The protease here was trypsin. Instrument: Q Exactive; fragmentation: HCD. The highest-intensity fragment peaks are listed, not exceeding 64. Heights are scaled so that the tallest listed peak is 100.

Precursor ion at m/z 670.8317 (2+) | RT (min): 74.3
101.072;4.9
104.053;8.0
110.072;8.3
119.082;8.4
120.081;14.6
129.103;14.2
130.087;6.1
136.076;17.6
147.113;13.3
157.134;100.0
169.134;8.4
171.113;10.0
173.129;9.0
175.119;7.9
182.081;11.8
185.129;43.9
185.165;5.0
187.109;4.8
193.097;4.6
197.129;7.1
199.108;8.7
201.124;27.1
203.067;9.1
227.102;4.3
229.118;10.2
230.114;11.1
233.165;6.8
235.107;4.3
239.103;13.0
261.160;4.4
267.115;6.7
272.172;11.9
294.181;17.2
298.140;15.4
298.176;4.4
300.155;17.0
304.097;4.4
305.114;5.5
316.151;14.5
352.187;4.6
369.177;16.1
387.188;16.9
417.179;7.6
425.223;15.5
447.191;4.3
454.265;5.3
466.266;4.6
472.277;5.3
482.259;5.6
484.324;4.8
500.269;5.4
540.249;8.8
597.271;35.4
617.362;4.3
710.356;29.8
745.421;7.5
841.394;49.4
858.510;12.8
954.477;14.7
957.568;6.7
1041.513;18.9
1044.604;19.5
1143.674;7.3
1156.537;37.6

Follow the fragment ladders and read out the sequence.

The precursor ion (m/z 670.8317, charge 2+) has a neutral mass of 1339.649 Da.

y fragments, read from the C-terminus, starting with one water and one proton (19.018):
y1 147.113: +128.095 = K
y2 294.181: +147.068 = F
y3 425.223: +131.042 = M
y4 540.249: +115.026 = D
y5 597.271: +57.022 = G
y6 710.356: +113.085 = L/I
y7 841.394: +131.038 = M
y8 954.477: +113.083 = L/I
y9 1041.513: +87.036 = S
y10 1156.537: +115.024 = D
From the last y ion up to MH+: 184.12 = a gap (could be A + L/I, in either order)

The b ions, taken from the N-terminus, build up from a proton (1.007):
b2 185.129: +184.122 = a gap (could be A + L/I, in either order)
b3 300.155: +115.026 = D
b4 387.188: +87.033 = S
b5 500.269: +113.081 = L/I

Combined: [184.122]DSLMLGDMFK. These steps give only the mass of each gap. Any L could be I.

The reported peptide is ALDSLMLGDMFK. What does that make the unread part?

- AL: calculated 184.121, observed 184.122
Peptide mass: 1339.652 Da (calculated).

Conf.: very strong
Peak identities: {"imm. M": 104.053, "imm. F": 120.081, "y1-18": 129.103, "y1-17": 130.087, "y1": 147.113, "a2": 157.134, "internal-LG": 171.113, "internal-SL-28": 173.129, "b2": 185.129, "internal-SL": 201.124, "internal-DS": 203.067, "internal-LD": 229.118, "y2": 294.181, "internal-LDS-18": 298.140, "b3": 300.155, "internal-GDM": 304.097, "internal-LDS": 316.151, "b4-18": 369.177, "b4": 387.188, "internal-MLGD": 417.179, "y3": 425.223, "internal-DSLM": 447.191, "a5": 472.277, "b5-18": 482.259, "b5": 500.269, "y4": 540.249, "y5": 597.271, "y6": 710.356, "y7": 841.394, "y8": 954.477, "y9": 1041.513, "y10": 1156.537}